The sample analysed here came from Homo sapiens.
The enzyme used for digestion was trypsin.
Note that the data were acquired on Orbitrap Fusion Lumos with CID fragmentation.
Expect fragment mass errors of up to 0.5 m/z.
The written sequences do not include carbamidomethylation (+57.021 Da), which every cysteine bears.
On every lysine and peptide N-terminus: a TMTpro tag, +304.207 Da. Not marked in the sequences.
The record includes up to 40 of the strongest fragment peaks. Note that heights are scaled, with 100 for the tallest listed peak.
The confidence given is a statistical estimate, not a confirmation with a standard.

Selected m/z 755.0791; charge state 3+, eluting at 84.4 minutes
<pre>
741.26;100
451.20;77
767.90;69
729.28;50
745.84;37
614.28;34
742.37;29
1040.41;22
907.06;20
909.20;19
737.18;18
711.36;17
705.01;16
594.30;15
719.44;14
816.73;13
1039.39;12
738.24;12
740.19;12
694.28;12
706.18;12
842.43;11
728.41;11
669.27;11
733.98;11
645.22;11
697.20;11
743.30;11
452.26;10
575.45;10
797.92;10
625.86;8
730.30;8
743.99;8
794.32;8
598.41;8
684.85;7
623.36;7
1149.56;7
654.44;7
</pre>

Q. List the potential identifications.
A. FAAFPPDVTGNLDYK - almost certain

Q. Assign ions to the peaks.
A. b4+ = 741.26, y1+ = 451.20, b12++ = 767.90, y3+ = 729.28, y2+ = 614.28, b4+ M+1 = 742.37, b14++ = 907.06, b11++ or y3-H2O+ = 711.36, b3+ = 594.30, y4+ = 842.43, b10-H2O++ = 645.22, b8++ = 575.45, b9++ = 625.86, y3+ M+1 = 730.30, y8-H2O++ = 598.41, b8+ = 1149.56, b10++ = 654.44

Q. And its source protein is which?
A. Myosin regulatory light chain 2, ventricular/cardiac muscle isoform (MYL2, P10916), residues 139 to 153.

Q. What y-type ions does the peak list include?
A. y1, y2, y3 and y4.